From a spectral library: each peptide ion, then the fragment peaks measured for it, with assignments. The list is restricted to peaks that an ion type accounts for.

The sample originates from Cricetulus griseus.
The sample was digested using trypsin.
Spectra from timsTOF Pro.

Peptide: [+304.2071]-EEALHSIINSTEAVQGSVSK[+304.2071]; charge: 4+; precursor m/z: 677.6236
110.0720 | 100% <H immonium>
538.3480 | 54% <y2+>
634.3370 | 14% <b3+>
637.4220 | 10% <y3+>
699.8800 | 8% <b10++>
724.4530 | 14% <y4+>
729.4090 | 17% <b4-H2O+>
741.4030 | 10% <b11-H2O++>
747.4160 | 36% <b4+>
781.4710 | 31% <y5+>
805.9260 | 14% <b12-H2O++>
814.9250 | 18% <b12++>
884.4810 | 47% <b5+>
953.5090 | 56% <b6-H2O+>
971.5130 | 59% <b6+>
1066.5880 | 45% <b7-H2O+>
1197.6801 | 64% <b8+>
1311.7330 | 38% <b9+>
1380.7380 | 23% <b10-H2O+>
1482.7930 | 20% <b11-NH3+>
1499.7990 | 16% <b11+>
1699.8900 | 30% <b13+>
Confidence: confident, 99%